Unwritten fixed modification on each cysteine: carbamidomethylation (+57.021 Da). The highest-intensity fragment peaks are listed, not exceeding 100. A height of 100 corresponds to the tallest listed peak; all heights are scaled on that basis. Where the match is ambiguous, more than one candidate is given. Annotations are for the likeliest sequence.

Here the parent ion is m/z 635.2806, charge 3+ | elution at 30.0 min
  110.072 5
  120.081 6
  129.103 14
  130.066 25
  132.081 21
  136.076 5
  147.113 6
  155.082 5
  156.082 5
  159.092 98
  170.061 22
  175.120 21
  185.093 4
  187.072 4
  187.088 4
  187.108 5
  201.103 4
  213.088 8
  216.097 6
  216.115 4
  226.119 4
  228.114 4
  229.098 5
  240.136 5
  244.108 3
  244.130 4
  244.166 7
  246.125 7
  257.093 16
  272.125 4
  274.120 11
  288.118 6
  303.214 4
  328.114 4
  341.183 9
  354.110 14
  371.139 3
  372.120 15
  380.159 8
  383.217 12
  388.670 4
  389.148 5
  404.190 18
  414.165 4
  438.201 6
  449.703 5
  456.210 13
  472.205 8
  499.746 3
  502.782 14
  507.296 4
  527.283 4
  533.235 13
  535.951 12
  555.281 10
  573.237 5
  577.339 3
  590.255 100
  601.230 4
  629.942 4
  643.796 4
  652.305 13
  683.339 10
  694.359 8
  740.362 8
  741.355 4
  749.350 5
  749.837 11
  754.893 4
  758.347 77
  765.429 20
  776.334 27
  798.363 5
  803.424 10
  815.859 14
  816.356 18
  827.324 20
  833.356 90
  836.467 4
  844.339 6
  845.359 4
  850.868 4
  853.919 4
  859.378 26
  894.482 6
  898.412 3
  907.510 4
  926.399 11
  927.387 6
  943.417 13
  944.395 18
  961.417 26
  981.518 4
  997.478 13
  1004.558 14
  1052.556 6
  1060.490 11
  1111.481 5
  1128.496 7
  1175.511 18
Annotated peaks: {"175.120": "y_1 +R", "404.190": "y_3 +ND", "533.235": "y_4 +E", "590.255": "y_5 +G", "776.334": "y_6 +W", "388.670": "y_6++", "833.356": "y_7 +G", "961.417": "y_8 +Q", "1060.490": "y_9 +V", "1175.511": "y_10 +D", "652.305": "y_11++ +K", "758.347": "y_13++ +PD", "815.859": "y_14++ +D", "859.378": "y_15++ +S", "274.120": "b_2 +WS", "389.148": "b_3 +D", "601.230": "b_5 +PD", "943.417": "b_8 +KDV", "1128.496": "b_10 +QG", "380.159": "y_6-NH3++", "944.395": "y_8-NH3", "643.796": "y_11-NH3++", "749.350": "y_13-H2O++", "749.837": "y_13-NH3++", "850.868": "y_15-NH3++", "371.139": "b_3-H2O", "827.324": "b_7-NH3", "414.165": "b_7-NH3++", "926.399": "b_8-NH3", "1111.481": "b_10-NH3", "246.125": "a_2", "185.093": "internal-DP-CO", "187.072": "internal-GE", "213.088": "internal-DP", "216.115": "internal-GW-CO", "244.108": "internal-GW", "244.130": "internal-DK", "328.114": "internal-DPD", "341.183": "internal-PDK", "456.210": "internal-DPDK", "555.281": "internal-PDKDV", "683.339": "internal-PDKDVQ", "159.092": "imm W", "816.356": "y_14++ isotope"}
Match: WSDPDKDVQGWGENDR (prob. 99%)
PTMs: none; Formula: C81H114N24O30; Precursor error: +3.5 ppm; Share of listed intensity explained: 65%; Order taken from the database: P4-D5, N14-D15

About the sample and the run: The sample under study is from Homo sapiens. For these spectra the fragmentation method was HCD.